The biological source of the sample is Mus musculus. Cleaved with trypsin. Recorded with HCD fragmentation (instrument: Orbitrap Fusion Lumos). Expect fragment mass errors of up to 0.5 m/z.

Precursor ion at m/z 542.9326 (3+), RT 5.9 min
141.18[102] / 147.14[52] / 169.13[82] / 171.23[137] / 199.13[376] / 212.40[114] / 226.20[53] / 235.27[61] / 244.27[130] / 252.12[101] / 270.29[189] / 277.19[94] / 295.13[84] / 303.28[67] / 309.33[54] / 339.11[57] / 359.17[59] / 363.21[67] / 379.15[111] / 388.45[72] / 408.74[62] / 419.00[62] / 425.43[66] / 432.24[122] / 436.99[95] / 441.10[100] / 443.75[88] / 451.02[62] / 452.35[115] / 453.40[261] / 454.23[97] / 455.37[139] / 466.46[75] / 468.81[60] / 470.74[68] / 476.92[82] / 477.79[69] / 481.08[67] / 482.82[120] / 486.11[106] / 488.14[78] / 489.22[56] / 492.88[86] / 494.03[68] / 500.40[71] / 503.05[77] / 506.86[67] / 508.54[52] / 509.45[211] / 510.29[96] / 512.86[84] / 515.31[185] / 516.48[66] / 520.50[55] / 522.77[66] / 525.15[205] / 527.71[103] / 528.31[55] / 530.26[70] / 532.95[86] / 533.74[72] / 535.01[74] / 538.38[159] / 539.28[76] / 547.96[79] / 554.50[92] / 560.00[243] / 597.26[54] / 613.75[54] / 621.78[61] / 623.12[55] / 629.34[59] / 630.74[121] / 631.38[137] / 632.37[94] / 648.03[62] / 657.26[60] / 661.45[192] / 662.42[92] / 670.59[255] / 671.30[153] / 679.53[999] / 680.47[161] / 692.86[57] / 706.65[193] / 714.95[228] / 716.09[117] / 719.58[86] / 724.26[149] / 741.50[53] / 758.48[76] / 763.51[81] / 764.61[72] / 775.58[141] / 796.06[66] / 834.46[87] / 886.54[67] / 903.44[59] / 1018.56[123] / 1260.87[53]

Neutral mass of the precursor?
M = (m/z − 1.00728) × 3 = 1625.776 Da.

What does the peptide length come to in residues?
14 residues long.

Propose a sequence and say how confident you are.
TPAPNQDQNTQERK (0.99)

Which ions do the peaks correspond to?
[(679.53, "y11++"), (199.13, "b2"), (453.40, "y11+++ or a5"), (714.95, "y12++"), (661.45, "y5"), (270.29, "b3"), (724.26, "b7"), (775.58, "y6"), (171.23, "a2"), (1018.56, "y8"), (432.24, "y3"), (630.74, "y10++"), (452.35, "y7++"), (252.12, "b3-H2O"), (662.42, "y5 iso1"), (834.46, "b8-H2O"), (763.51, "y13++"), (758.48, "y6-NH3"), (303.28, "y2"), (903.44, "y7"), (147.14, "y1")]

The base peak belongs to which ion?
m/z 679.53 corresponds to y11++, i.e. the last 11 residues (PNQDQNTQERK), charge 2+.

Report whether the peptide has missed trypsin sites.
Missed cleavage count: 1; located after R13.